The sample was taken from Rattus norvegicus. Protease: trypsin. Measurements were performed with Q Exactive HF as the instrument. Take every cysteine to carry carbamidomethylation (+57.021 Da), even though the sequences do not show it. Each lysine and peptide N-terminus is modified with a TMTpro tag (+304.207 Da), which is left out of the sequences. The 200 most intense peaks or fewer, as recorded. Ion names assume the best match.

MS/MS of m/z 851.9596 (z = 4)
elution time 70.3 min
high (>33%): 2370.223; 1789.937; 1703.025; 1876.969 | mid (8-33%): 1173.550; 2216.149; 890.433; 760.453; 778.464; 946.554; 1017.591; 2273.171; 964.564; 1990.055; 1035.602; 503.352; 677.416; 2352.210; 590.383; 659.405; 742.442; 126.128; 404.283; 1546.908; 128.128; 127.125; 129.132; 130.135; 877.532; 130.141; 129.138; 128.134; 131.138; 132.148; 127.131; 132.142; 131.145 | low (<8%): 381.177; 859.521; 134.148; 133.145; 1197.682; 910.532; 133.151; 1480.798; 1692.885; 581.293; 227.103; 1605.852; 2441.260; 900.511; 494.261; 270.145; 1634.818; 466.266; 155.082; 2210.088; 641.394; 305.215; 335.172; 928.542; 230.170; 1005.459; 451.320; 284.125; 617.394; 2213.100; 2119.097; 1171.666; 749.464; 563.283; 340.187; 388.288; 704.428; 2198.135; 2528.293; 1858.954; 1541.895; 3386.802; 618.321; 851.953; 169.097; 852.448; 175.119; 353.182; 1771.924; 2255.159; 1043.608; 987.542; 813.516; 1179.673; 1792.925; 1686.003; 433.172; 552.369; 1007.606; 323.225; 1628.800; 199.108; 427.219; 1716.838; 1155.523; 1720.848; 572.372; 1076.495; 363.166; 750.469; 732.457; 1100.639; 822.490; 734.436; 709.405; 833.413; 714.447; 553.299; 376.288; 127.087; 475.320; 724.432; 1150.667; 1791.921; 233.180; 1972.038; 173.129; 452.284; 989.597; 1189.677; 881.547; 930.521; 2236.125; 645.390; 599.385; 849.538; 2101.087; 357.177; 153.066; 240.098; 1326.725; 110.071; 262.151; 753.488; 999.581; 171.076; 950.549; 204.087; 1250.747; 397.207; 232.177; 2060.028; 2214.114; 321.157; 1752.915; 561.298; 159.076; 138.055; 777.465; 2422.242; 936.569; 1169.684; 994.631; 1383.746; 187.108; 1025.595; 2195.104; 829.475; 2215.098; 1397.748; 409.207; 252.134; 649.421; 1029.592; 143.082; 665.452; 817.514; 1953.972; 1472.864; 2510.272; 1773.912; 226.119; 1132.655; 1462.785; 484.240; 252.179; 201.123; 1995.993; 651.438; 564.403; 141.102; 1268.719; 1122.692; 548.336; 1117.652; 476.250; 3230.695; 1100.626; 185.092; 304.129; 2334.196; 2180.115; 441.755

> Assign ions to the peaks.
mz,ion
175.119,y1 +R
262.151,y2 +S
561.298,y5 +GEL
618.321,y6 +G
833.413,y8 +SQ
890.433,y9 +G
1005.459,y10 +D
1076.495,y11 +A
1173.550,y12 +P
1605.852,y13 +K
1692.885,y14 +S
1789.937,y15 +P
1876.969,y16 +S
1990.055,y17 +L
2119.097,y18 +E
2216.149,y19 +P
2273.171,y20 +G
2370.223,y21 +P
2441.260,y22 +A
2528.293,y23 +S
404.283,b1 +V
503.352,b2 +V
590.383,b3 +S
677.416,b4 +S
778.464,b5 +T
877.532,b6 +V
964.564,b7 +S
1035.602,b8 +A
1132.655,b9 +P
1189.677,b10 +G
3230.695,b28
1771.924,y15-18
1858.954,y16-18
1972.038,y17-18
2101.087,y18-18
2198.135,y19-18
2255.159,y20-18
2352.210,y21-18
2510.272,y23-18
572.372,b3-18
659.405,b4-18
760.453,b5-18
859.521,b6-18
946.554,b7-18
1017.591,b8-18
1171.666,b10-18
1268.719,b11-18
1397.748,b12-18
376.288,a1
649.421,a4
750.469,a5
849.538,a6
936.569,a7
1007.606,a8
127.087,internal PG-28
141.102,internal AP-28
155.082,internal PG
159.076,internal SA
169.097,internal AP
173.129,internal TV-28
185.092,internal SP
187.108,internal VS
199.108,internal PE-28
201.123,internal TV
226.119,internal APG
227.103,internal PE
252.134,internal PGP
284.125,internal GPE
340.187,internal PEL
357.177,internal GGEL
381.177,internal PGPE
397.207,internal GPEL
427.219,internal PELS
494.261,internal PGPEL
581.293,internal PGPELS
599.385,internal PSK-18
617.394,internal PSK
704.428,internal SPSK
714.447,internal PSKP
900.511,internal PSKPAD
305.215,intact tag
126.128,reporter ion
127.125,reporter ion
127.131,reporter ion
128.128,reporter ion
128.134,reporter ion
129.132,reporter ion
129.138,reporter ion
130.135,reporter ion
130.141,reporter ion
131.138,reporter ion
131.145,reporter ion
132.142,reporter ion
132.148,reporter ion
133.145,reporter ion
133.151,reporter ion
134.148,reporter ion

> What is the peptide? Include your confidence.
* VVSSTVSAPGPELSPSKPADGSQGGELSR, 99%

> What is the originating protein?
Protein transport protein sec16 (Sec16a, A0A8I5ZTA3), residues 2273 to 2301.